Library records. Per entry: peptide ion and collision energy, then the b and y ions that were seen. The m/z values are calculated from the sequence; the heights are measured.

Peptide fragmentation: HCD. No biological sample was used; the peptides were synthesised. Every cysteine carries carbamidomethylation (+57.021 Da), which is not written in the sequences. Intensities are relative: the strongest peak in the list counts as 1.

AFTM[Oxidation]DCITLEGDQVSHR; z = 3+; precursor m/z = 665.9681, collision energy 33
1254.644 ... 0.091 [y_11]
1141.560 ... 0.582 [y_10]
1040.512 ... 0.445 [y_9]
927.428 ... 0.883 [y_8]
798.385 ... 1.000 [y_7]
741.364 ... 0.206 [y_6]
627.826 ... 0.045 [y_11++]
626.337 ... 0.412 [y_5]
582.223 ... 0.017 [b_5]
571.283 ... 0.088 [y_10++]
520.760 ... 0.052 [y_9++]
498.278 ... 0.249 [y_4]
467.196 ... 0.014 [b_4]
464.218 ... 0.090 [y_8++]
399.696 ... 0.110 [y_7++]
399.210 ... 0.514 [y_3]
371.186 ... 0.041 [y_6++]
320.160 ... 0.099 [b_3]
312.178 ... 0.118 [y_2]
219.113 ... 0.299 [b_2]
175.119 ... 0.483 [y_1]

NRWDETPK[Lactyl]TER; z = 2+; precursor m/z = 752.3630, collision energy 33
1329.607 ... 0.310 [b_10]
1233.575 ... 0.767 [y_9]
1200.564 ... 0.068 [b_9]
1099.517 ... 0.179 [b_8]
1047.495 ... 0.484 [y_8]
932.468 ... 1.000 [y_7]
803.426 ... 0.477 [y_6]
802.348 ... 0.289 [b_6]
702.378 ... 0.449 [y_5]
701.300 ... 0.332 [b_5]
695.341 ... 0.089 [y_10++]
572.258 ... 0.970 [b_4]
457.231 ... 0.043 [b_3]
405.209 ... 0.102 [y_3]
304.162 ... 0.096 [y_2]
271.151 ... 0.301 [b_2]
175.119 ... 0.824 [y_1]

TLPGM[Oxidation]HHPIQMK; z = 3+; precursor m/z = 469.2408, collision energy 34
1094.523 ... 0.052 [y_9]
890.466 ... 0.076 [y_7]
753.408 ... 0.232 [y_6]
630.305 ... 0.089 [b_11++]
616.349 ... 0.698 [y_5]
596.292 ... 1.000 [y_10++]
564.785 ... 0.680 [b_10++]
547.765 ... 0.379 [y_9++]
519.296 ... 0.112 [y_4]
519.255 ... 0.087 [y_8++]
445.737 ... 0.094 [y_7++]
406.212 ... 0.106 [y_3]
377.207 ... 0.217 [y_6++]
308.678 ... 0.131 [y_5++]
278.153 ... 0.268 [y_2]
215.139 ... 0.699 [b_2]
147.113 ... 0.514 [y_1]

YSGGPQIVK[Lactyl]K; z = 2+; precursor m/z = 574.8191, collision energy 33
985.568 ... 0.886 [y_9]
898.536 ... 1.000 [y_8]
841.514 ... 0.263 [y_7]
802.409 ... 0.034 [b_8]
784.493 ... 0.523 [y_6]
703.341 ... 0.025 [b_7]
687.440 ... 0.139 [y_5]
590.257 ... 0.045 [b_6]
559.381 ... 0.420 [y_4]
493.287 ... 0.032 [y_9++]
449.771 ... 0.035 [y_8++]
446.297 ... 0.671 [y_3]
421.261 ... 0.108 [y_7++]
392.750 ... 0.590 [y_6++]
365.146 ... 0.068 [b_4]
347.229 ... 0.796 [y_2]
308.124 ... 0.024 [b_3]
251.103 ... 0.354 [b_2]
147.113 ... 0.360 [y_1]

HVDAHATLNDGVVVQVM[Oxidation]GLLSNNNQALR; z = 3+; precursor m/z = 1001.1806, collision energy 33
1573.812 ... 0.108 [y_14]
1556.782 ... 0.076 [b_15]
1445.753 ... 0.075 [y_13]
1428.723 ... 0.193 [b_14]
1346.685 ... 0.234 [y_12]
1329.655 ... 0.275 [b_13]
1230.586 ... 0.411 [b_12]
1199.649 ... 0.594 [y_11]
1142.628 ... 0.103 [y_10]
1131.518 ... 0.126 [b_11]
1074.496 ... 0.137 [b_10]
1029.544 ... 0.677 [y_9]
959.469 ... 0.064 [b_9]
916.460 ... 0.664 [y_8]
845.426 ... 0.079 [b_8]
829.427 ... 0.244 [y_7]
828.429 ... 0.102 [b_16++]
778.894 ... 0.142 [b_15++]
723.380 ... 0.058 [y_13++]
715.385 ... 0.252 [y_6]
714.865 ... 0.161 [b_14++]
665.331 ... 0.420 [b_13++]
631.295 ... 0.113 [b_6]
615.797 ... 0.716 [b_12++]
566.263 ... 1.000 [b_11++]
560.258 ... 0.116 [b_5]
537.752 ... 0.111 [b_10++]
487.299 ... 0.040 [y_4]
480.238 ... 0.082 [b_9++]
366.675 ... 0.062 [b_7++]
359.240 ... 0.099 [y_3]
352.162 ... 0.047 [b_3]
288.203 ... 0.211 [y_2]
237.135 ... 0.096 [b_2]
175.119 ... 0.236 [y_1]

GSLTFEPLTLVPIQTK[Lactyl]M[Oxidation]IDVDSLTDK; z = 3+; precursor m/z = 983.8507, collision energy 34
1255.693 ... 1.000 [b_12]
1152.545 ... 0.502 [y_10]
1005.510 ... 0.620 [y_9]
946.488 ... 0.297 [b_9]
892.426 ... 0.746 [y_8]
363.187 ... 0.359 [y_3]
359.193 ... 0.267 [b_4]
258.145 ... 0.774 [b_3]
147.113 ... 0.574 [y_1]

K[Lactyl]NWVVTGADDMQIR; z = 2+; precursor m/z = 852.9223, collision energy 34
1504.721 ... 0.054 [y_13]
1390.678 ... 0.272 [y_12]
1204.599 ... 0.458 [y_11]
1105.531 ... 1.000 [y_10]
1006.462 ... 0.812 [y_9]
905.415 ... 0.405 [y_8]
848.393 ... 0.064 [y_7]
777.356 ... 0.078 [y_6]
699.382 ... 0.014 [b_5]
662.329 ... 0.233 [y_5]
645.295 ... 0.014 [b_11++]
600.314 ... 0.098 [b_4]
547.302 ... 0.296 [y_4]
501.246 ... 0.562 [b_3]
416.262 ... 0.029 [y_3]
315.166 ... 0.600 [b_2]
288.203 ... 0.033 [y_2]
175.119 ... 0.128 [y_1]

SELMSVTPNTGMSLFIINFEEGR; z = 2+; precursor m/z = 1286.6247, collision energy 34
1824.895 ... 0.473 [y_16]
1324.690 ... 0.277 [y_11]
977.505 ... 0.406 [y_8]
864.425 ... 0.471 [y_15++]
864.421 ... 0.471 [y_7]
751.337 ... 0.466 [y_6]
330.166 ... 0.911 [b_3]
217.082 ... 1.000 [b_2]
175.119 ... 0.573 [y_1]